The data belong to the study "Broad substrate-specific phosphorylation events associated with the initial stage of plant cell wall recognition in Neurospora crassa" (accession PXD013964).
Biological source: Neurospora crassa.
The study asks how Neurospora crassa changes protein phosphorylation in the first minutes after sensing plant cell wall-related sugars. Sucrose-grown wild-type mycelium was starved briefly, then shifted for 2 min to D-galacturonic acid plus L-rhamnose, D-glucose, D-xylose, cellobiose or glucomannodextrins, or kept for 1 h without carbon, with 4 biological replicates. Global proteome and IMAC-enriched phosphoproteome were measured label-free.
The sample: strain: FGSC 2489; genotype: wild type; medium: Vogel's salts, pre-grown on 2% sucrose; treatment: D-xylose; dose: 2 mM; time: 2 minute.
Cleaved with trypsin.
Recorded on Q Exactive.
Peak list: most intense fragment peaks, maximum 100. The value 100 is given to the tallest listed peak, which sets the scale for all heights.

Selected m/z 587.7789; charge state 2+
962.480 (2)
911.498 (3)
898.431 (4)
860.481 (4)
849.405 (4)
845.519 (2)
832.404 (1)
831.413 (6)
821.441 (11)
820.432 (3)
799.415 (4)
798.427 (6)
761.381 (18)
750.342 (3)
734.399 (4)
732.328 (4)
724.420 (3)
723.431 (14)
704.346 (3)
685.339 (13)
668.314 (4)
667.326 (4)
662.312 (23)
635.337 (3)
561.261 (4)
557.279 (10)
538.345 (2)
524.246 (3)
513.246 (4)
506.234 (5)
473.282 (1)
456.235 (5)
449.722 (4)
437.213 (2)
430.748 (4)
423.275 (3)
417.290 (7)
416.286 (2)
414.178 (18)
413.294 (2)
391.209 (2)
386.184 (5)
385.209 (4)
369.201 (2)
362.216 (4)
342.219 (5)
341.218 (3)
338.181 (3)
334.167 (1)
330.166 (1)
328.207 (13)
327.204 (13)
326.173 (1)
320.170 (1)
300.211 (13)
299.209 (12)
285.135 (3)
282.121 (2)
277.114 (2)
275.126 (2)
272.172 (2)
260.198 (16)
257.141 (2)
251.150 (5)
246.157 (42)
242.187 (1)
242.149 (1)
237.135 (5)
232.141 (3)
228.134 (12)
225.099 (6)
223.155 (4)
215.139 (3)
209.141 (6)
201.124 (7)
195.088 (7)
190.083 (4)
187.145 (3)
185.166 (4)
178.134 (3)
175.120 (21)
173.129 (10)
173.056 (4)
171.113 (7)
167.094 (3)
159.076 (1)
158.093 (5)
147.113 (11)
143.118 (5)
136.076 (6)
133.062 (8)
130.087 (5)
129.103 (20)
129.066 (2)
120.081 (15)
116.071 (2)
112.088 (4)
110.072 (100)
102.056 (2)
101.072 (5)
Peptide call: [Acetyl]-SFHVTAEDAR (confidence 0.99)
Chemical formula: C50H75N15O18 | Theoretical neutral mass: 1173.5415 Da | Precursor mass error: +1.5 ppm | Bond coverage: 7 of 9 | From protein: Cyanovirin-N homolog (NCU05495, Q7S6U4) | Protein positions: 2-11 | Taxon: Neurospora crassa | Precursor neutral mass: 1173.543 Da | Order taken from the database: S1-F2, E7-D8
Explained peaks: 110.072 -> imm H, 246.157 -> y(2)+, 662.312 -> y(6)+, 175.120 -> y(1)+, 761.381 -> y(7)+, 414.178 -> b(3)+, 120.081 -> imm F, 685.339 -> b(6)+, 173.129 -> VT-CO internal, 201.124 -> VT internal, 209.141 -> HV-CO internal, 386.184 -> a(3)+, 237.135 -> HV internal, 158.093 -> y(1)-NH3+, 898.431 -> y(8)+, 561.261 -> y(5)+, 449.722 -> y(8)++, 667.326 -> b(6)-H2O+, 513.246 -> b(4)+, 112.088 -> imm R-NH3, 285.135 -> FH internal, 338.181 -> HVT internal, 257.141 -> FH-CO internal, 277.114 -> b(2)+, 102.056 -> a(1)+, 334.167 -> b(6)-H2O++, 320.170 -> HVT-H2O internal